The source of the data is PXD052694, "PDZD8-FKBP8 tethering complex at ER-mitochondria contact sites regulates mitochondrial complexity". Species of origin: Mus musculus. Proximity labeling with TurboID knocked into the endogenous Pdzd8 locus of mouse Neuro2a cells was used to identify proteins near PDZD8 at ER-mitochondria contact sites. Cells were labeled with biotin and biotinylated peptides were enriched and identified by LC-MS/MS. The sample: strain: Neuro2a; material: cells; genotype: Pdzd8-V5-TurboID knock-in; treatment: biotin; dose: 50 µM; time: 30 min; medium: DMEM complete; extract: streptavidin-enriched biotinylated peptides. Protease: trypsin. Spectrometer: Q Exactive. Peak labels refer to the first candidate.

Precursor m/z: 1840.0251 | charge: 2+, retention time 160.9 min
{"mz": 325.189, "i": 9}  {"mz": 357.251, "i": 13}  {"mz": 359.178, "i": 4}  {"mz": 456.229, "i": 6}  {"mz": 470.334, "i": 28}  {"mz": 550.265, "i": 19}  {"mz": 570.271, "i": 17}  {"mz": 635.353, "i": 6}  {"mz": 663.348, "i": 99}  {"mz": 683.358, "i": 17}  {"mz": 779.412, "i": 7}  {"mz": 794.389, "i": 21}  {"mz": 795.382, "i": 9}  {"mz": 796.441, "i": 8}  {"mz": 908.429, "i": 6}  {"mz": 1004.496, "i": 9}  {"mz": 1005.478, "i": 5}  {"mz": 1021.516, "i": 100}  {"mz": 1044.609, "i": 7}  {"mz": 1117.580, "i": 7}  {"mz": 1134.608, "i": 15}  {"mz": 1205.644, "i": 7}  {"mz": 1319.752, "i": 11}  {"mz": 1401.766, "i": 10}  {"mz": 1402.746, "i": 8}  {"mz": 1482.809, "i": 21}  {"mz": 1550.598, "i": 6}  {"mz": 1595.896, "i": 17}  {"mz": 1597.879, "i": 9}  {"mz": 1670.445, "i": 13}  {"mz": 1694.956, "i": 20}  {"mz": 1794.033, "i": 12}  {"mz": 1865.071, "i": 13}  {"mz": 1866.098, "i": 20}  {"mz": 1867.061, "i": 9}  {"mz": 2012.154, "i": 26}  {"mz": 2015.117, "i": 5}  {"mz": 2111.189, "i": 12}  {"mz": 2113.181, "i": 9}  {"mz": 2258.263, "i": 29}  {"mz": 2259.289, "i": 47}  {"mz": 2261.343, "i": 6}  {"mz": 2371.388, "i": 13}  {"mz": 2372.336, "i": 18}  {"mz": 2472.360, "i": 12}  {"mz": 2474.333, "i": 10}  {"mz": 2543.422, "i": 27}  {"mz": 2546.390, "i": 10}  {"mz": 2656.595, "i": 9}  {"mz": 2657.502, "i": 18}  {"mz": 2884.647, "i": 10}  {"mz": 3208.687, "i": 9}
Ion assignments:
NLP internal 325.19
y3 357.25
y4 470.33
b5 550.27
a6 635.35
b6 663.35
y9 1044.61
y11 1319.75
y12 1482.81
y13 1595.90
y14 1694.96
y15 1794.03
y16 1865.07
y17 2012.15
y18 2111.19
y19 2258.26
Interpretation: (pyro)-QNLPNLM(ox)NLIATVFVFAVVIYFQGFRVDLPIK (fairly high, 90%)
Calculated mass: 3678.0048 Da; Mass error: +8.4 ppm; Cleavages seen: 14 of 31; Protein match: Protein transport protein Sec61 subunit alpha isoform 2 (Sec61a2, Q9JLR1); Neutral mass: 3678.036 Da; Order taken from the database: Q1-N5, M7-V13, F22-Q23, G24-D28, P30-K32